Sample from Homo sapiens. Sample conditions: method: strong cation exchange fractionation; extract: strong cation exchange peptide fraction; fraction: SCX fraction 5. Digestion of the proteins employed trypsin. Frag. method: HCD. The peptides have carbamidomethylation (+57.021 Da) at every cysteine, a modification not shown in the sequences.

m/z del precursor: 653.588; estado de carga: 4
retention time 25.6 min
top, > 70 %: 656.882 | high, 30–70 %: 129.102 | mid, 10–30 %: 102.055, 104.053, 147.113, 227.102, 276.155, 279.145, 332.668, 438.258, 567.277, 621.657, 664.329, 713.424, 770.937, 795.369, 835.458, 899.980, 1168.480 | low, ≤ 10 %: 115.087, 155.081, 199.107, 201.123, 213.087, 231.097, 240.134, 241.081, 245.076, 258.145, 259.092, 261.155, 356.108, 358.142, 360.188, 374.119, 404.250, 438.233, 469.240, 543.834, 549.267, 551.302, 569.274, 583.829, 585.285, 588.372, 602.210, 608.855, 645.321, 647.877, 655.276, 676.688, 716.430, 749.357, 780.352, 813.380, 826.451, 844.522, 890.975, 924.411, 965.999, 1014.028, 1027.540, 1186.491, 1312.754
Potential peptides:
1. ETKPEPMEEDLPENKKQALKEK 99%
PTMs: none | Formula: C112H187N29O40S | Theoretical neutral mass: 2610.3211 Da | Share of listed intensity explained: 83% | Species: Homo sapiens
Peaks accounted for:
102.06,a1
104.05,immonium M
129.10,y1-H2O
147.11,y1
199.11,internal PE-CO
213.09,b2-H2O
227.10,internal PE
231.10,b2
241.08,internal EE-H2O
245.08,internal ED
258.15,y2-H2O
259.09,internal EE
276.16,y2
332.67,b6-H2O^2
356.11,internal EED-H2O
358.14,internal EPM
374.12,internal EED
404.25,y3
438.23,b4-H2O
438.26,y11^3
469.24,internal PENK
543.83,y9^2
567.28,b5-H2O
585.29,b5
588.37,y5
602.21,internal PMEED
647.88,y11-H2O^2
656.88,y11^2
664.33,b6-H2O
713.42,y12^2
716.43,y6
770.94,y13^2
795.37,b7-H2O
813.38,b7
826.45,y14-H2O^2
835.46,y14^2
844.52,y7
890.98,y15-H2O^2
899.98,y15^2
924.41,b8-H2O
1014.03,y17^2
1168.48,b10-H2O
1186.49,b10
1312.75,y11